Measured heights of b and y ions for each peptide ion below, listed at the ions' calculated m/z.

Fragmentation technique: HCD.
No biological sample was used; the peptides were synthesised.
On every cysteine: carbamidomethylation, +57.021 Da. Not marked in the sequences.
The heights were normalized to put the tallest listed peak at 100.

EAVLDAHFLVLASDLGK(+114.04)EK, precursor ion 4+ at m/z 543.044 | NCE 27
147.113(5) y1
201.087(8) b2
276.155(7) y2
288.161(3) y4++
300.155(3) b3
344.703(16) y5++
402.217(6) y6++
445.733(13) y7++
481.251(9) y8++
498.761(4) b9++
518.293(11) y3
537.793(7) y9++
547.970(5) y14+++
548.295(8) b10++
575.315(100) y4
586.312(19) y15+++
587.327(8) y10++
604.837(6) b11++
624.007(17) y16+++
640.356(6) b12++
688.399(24) y5
803.426(21) y6
890.458(33) y7
961.495(20) y8
996.515(4) b9
1095.583(12) b10

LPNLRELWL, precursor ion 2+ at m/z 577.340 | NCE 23
132.102(6) y1
211.144(6) b2
318.181(24) y2
511.793(59) b8++
520.798(100) y8++
723.415(6) b6
836.499(35) b7
943.536(24) y7
1022.578(18) b8
1040.589(18) y8

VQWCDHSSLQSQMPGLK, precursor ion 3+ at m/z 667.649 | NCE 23
228.134(30) b2
414.214(1) b3
414.271(8) y4
444.734(2) y8++
545.312(3) y5
557.243(1) b9++
621.272(5) b10++
673.370(4) y6
760.402(15) y7
794.366(14) y14++
887.406(100) y15++
951.435(5) y16++
1113.478(2) b9

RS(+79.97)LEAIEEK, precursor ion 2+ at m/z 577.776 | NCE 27
147.113(58) y1
276.155(100) y2
324.107(17) b2
375.681(2) b6++
405.198(33) y3
437.191(2) b3
440.202(2) b7++
518.282(12) y4
566.233(22) b4
589.319(20) y5
637.271(32) b5
718.362(6) y6
750.355(56) b6
831.446(15) y7
879.397(81) b7
998.444(2) y8
1008.440(40) b8

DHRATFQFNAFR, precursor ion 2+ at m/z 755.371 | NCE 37
175.119(22) y1
253.093(14) b2
322.187(3) y2
393.224(3) y3
409.194(3) b3
428.707(6) b7++
502.241(5) b8++
507.267(3) y4
559.262(2) b9++
594.781(1) b10++
629.328(7) y10++
654.336(5) y5
697.857(100) y11++
728.347(2) b6
782.394(5) y6
856.406(5) b7
929.463(7) y7
1003.474(2) b8
1030.510(12) y8
1101.548(25) y9
1117.517(1) b9

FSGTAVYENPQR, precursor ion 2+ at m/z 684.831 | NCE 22
175.119(5) y1
235.108(13) b2
292.129(3) b3
303.178(2) y2
393.177(16) b4
400.230(26) y3
453.227(1) y7++
464.214(21) b5
488.746(2) y8++
514.273(26) y4
539.270(2) y9++
563.282(32) b6
567.781(13) y10++
611.297(7) y11++
643.316(32) y5
726.346(7) b7
806.379(100) y6
855.388(5) b8
905.448(48) y7
969.431(4) b9
976.485(28) y8
1077.532(4) y9
1134.554(11) y10
1194.543(1) b11
1221.586(2) y11

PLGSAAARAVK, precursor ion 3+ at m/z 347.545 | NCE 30
147.113(57) y1
211.144(22) b2
246.181(6) y2
268.166(7) b3
308.200(14) y6++
317.218(5) y3
343.719(42) y7++
355.198(8) b4
362.709(10) b8++
387.235(41) y8++
398.227(16) b9++
415.746(75) y9++
426.235(6) b5
447.761(1) b10++
472.288(34) y10++
473.319(11) y4
544.357(57) y5
615.394(100) y6
686.431(56) y7
773.463(33) y8
795.447(4) b9
830.484(71) y9

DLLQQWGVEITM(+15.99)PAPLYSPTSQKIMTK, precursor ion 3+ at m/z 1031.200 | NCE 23
229.118(36) b2
342.202(27) b3
470.261(18) b4
598.320(36) b5
747.405(45) y13++
784.399(36) b6
831.450(45) y15++
841.420(9) b7
904.968(9) y16++
940.489(18) b8
955.492(27) y17++
1012.034(18) y18++
1033.571(18) y9
1076.555(45) y19++
1120.603(18) y10
1126.089(18) y20++
1154.600(100) y21++
1247.640(64) y22++
1283.663(18) y11
1311.669(27) y23++
1375.698(9) y24++
1493.803(27) y13
1661.893(18) y15

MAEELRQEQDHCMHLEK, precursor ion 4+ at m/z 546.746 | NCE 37
147.113(100) y1
203.085(36) b2
276.155(59) y2
332.127(5) b3
389.239(45) y3
477.718(44) y7++
494.232(6) b8++
526.298(29) y4
535.231(5) y8++
574.254(13) b5
575.272(17) y13+++
618.286(20) y14+++
657.339(32) y5
661.300(31) y15+++
663.782(21) y10++
684.979(53) y16+++
764.319(58) b12++
805.862(5) y12++
817.370(57) y6
862.404(11) y13++
926.925(16) y14++
954.428(38) y7
1069.455(10) y8
1527.631(10) b12